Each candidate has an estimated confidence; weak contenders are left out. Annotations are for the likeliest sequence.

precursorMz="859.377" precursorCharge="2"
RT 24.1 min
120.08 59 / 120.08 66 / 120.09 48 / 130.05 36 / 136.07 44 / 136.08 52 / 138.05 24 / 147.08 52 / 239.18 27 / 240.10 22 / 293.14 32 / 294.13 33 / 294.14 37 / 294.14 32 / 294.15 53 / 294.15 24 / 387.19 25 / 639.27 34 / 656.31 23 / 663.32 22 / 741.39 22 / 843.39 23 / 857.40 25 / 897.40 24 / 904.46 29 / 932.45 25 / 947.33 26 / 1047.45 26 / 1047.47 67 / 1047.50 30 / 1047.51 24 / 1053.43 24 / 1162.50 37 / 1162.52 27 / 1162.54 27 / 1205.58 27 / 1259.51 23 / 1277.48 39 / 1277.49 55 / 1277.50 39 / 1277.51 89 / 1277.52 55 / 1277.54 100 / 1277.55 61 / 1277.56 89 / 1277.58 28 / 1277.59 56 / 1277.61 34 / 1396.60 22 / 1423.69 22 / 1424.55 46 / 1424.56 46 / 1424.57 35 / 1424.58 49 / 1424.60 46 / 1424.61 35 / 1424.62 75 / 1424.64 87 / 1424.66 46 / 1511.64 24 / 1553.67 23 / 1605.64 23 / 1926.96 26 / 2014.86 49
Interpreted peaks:
- 120.08: immonium F
- 136.08: immonium Y
- 147.08: y(1)
- 294.14: y(2)
- 639.27: b(11)++
- 656.31: b(6)
- 904.46: a(8)
- 932.45: b(8)
- 1047.47: b(9)
- 1162.50: b(10)
- 1259.51: b(11)-H2O
- 1277.52: b(11)
- 1396.60: a(12)
- 1424.60: b(12)
- 1553.67: b(13)-H2O
Assignment: GPDTERIYDDDFFQ
Est. probability: 99%
Molecular formula: C76H104N18O28
Theoretical neutral mass: 1716.7267 Da
Intensity explained: 23%
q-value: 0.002
Protein: Ubiquitin-like modifier-activating enzyme 1 (UBA1, P22314)
Residues: 553-566
Measured neutral mass: 1716.739 Da
Order not fixed by the main ion series: G1-R6, I7-Y8

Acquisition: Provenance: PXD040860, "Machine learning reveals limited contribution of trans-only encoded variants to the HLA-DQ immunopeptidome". The sample under study is from Homo sapiens. Experimental condition: run type: fraction series; strain: IHW09004; material: HLA-homozygous B lymphoblastoid cells; medium: RPMI with 15% fetal bovine serum and sodium pyruvate; extract: HLA-DQ-bound peptides (SPVL3 antibody affinity eluate); fraction: RP-HPLC fraction 22. The experiment did not involve protease digestion of the sample. The mass spectrometer used for acquisition was TripleTOF 5600.